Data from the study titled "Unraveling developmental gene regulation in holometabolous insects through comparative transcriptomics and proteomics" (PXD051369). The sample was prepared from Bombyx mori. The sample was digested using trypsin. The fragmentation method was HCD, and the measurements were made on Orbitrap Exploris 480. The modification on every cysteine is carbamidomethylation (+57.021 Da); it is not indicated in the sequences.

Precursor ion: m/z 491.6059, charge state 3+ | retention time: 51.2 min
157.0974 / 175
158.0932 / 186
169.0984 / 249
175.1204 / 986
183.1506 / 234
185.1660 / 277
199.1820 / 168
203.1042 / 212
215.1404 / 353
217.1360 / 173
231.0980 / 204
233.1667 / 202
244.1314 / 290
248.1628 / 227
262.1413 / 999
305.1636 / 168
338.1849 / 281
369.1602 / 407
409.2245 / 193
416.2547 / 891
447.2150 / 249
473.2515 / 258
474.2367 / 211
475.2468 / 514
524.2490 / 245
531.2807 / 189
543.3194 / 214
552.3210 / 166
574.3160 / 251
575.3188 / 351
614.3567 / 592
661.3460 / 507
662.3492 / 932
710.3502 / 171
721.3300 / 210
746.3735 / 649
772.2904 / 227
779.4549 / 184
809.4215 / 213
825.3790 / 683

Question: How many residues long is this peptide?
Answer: 14 residues.

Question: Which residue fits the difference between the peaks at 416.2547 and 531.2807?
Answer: Peak-to-peak difference 115.0260; matches aspartate (D), residue mass 115.0269.

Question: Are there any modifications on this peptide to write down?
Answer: Negative.

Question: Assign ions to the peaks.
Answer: y2 (248.1628), y4 (416.2547), y5 (531.2807), y7 (746.3735), b2 (244.1314), b5 (543.3194), b6 (614.3567)

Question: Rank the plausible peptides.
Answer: KDSLVAISQDPATK
P(correct): 99%

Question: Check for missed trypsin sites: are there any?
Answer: Yes, 1; the enzyme did not cut after K1.

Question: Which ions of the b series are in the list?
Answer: b2, b5 and b6.

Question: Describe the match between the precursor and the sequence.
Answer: That is an error of +5.2 ppm, since the calculated m/z is 491.6034.

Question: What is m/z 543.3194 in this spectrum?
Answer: The peak at m/z 543.3194 is assigned to b5, which represents the first 5 residues (KDSLV), charge 1+.